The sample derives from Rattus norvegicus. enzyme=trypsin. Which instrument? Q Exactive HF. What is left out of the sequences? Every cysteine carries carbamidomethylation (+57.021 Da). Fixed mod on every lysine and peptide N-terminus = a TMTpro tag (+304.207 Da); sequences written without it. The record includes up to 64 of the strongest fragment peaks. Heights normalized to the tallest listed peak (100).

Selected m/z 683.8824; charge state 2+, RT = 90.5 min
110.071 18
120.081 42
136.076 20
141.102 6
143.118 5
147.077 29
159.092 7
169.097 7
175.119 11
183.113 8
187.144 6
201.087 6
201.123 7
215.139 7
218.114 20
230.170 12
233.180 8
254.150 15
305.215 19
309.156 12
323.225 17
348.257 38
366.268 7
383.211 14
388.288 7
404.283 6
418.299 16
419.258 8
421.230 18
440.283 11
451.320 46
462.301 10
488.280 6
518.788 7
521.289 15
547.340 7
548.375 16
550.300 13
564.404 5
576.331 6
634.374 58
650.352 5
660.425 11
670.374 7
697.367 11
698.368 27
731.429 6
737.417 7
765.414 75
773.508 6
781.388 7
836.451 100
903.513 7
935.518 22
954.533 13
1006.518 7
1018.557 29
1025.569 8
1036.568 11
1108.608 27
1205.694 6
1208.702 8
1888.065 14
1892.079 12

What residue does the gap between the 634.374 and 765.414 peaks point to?
A gap of 131.040 fits methionine (M), residue mass 131.040.

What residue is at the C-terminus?
Glutamine, i.e. Q.

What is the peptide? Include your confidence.
  TDLMAVTLAQ [firm]

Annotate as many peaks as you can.
y1 147.077
y2-NH3 201.087
y2 218.114
cleaved tag 305.215
b2 521.289
b3 634.374
a4 737.417
b4 765.414
b5 836.451
b6 935.518
b7-H2O 1018.557
b7 1036.568

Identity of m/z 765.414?
What appears at m/z 765.414 is b4, namely the first 4 residues (TDLM), charge 1+.

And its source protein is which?
ADAM metallopeptidase domain 22 (Adam22, A0A8I5Y6E8), residues 360 to 369; number of other genes with the same peptide: 2.

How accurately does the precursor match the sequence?
Calc. m/z 683.8822, error +0.3 ppm.

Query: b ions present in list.
b2, b3, b4, b5, b6 and b7.